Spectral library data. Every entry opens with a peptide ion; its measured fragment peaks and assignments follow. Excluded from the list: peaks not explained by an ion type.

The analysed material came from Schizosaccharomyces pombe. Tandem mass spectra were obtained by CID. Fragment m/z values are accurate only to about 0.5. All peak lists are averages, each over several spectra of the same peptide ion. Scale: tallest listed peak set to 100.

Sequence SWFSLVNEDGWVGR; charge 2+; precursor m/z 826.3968
232.20 / 4 y2
274.10 / 6 b2
331.20 / 22 y3
421.00 / 6 b3
517.10 / 15 y4
574.30 / 26 y5
603.20 / 19 b5-H2O
621.30 / 11 b5
680.80 / 6 y12-H2O^2+
689.50 / 37 y12^2+ or y6
702.30 / 20 b6-H2O
720.30 / 24 b6
782.90 / 7 y13^2+
817.60 / 24 prec-H2O^2+
932.40 / 100 y8
933.40 / 14 y8 iso1
945.50 / 7 b8-H2O
963.40 / 9 b8
1013.50 / 6 y9-H2O
1031.40 / 71 y9
1032.50 / 12 y9 iso1
1061.30 / 4 b9-NH3
1118.30 / 4 b10-NH3
1144.50 / 12 y10
1231.50 / 23 y11
1232.30 / 5 y11 iso1
1303.60 / 12 b11-H2O
1304.50 / 13 b11-NH3
1321.50 / 31 b11
1322.40 / 7 b11 iso1
1378.50 / 11 y12
1403.50 / 15 b12-NH3
1420.60 / 43 b12
1421.60 / 12 b12 iso1
1477.60 / 5 b13
Confidence in the match: 99%

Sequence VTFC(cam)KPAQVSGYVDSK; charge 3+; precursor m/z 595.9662
201.10 / 3 b2
466.80 / 6 b8^2+
516.50 / 6 b9^2+
529.50 / 25 y14^3+
559.90 / 14 b10^2+
611.40 / 4 y5
668.20 / 17 y6
720.10 / 11 y13^2+
755.40 / 14 y7
756.50 / 8 y7 iso1
777.10 / 6 b14^2+
793.60 / 100 y14^2+
844.20 / 12 y15^2+
854.50 / 7 y8
932.40 / 3 b8
Confidence in the match: 99%

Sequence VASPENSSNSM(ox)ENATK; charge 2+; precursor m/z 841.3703
433.40 / 7 y4
712.90 / 100 y13^2+
747.50 / 24 y14-H2O^2+
756.80 / 38 y14^2+
886.30 / 3 b9
910.50 / 9 y8
997.20 / 18 y9
1084.40 / 8 y10
1103.40 / 4 b11-NH3
1198.70 / 10 y11
1199.50 / 6 y11 iso1
1249.50 / 8 b12
1346.70 / 2 b13-NH3
Confidence in the match: 99%